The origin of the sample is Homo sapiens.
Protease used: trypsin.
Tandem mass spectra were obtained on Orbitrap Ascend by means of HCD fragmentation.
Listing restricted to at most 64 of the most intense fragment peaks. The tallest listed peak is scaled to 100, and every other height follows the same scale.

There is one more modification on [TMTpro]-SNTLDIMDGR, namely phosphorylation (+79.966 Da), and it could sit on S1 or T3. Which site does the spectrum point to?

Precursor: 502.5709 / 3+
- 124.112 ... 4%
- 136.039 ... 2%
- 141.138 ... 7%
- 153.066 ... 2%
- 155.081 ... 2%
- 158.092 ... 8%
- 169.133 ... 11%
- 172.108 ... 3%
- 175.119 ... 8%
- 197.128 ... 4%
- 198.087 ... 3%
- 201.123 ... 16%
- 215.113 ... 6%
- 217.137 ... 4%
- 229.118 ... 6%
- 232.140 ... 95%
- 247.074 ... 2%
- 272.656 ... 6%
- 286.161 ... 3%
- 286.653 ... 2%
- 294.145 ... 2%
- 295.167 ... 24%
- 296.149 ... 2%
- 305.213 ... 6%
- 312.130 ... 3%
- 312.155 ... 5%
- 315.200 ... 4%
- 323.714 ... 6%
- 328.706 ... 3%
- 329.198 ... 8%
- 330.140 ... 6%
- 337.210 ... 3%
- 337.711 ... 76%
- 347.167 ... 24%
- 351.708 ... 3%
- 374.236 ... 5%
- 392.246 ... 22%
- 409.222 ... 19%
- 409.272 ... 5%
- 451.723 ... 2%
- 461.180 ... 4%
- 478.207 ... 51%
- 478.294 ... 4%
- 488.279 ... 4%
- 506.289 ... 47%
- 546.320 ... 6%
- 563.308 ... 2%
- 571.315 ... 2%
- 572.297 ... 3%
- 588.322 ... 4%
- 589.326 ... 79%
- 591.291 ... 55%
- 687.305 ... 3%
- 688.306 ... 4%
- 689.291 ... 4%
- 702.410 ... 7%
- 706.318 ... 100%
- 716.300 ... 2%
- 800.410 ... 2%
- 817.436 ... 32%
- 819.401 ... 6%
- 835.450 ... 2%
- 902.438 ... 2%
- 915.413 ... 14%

The ions b1 at 392.246 and b2 at 506.289 fit T3 and not S1. Modification site T3, peptide [TMTpro]-SNT[Phospho]LDIMDGR.

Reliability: 0.99
Fragment annotation: 706.318 y6 | 232.140 y2 | 589.326 b3-H3PO4 | 591.291 y5 | 478.207 y4 | 506.289 b2 | 817.436 b5-H3PO4 | 347.167 y3 | 392.246 b1 | 201.123 internal-LD-CO | 915.413 b5 | 175.119 y1 | 158.092 y1-NH3 | 702.410 b4-H3PO4 | 819.401 y7 | 229.118 internal-LD | 215.113 y2-NH3 | 305.213 intact tag | 330.140 y3-NH3 | 478.294 a2 | 461.180 y4-NH3 | 488.279 b2-H2O | 688.306 y6-H2O | 689.291 y6-NH3 | 687.305 b3 | 902.438 y8-H3PO4 | 296.149 y5^2 | 247.074 internal-MD | 451.723 y8-H3PO4^2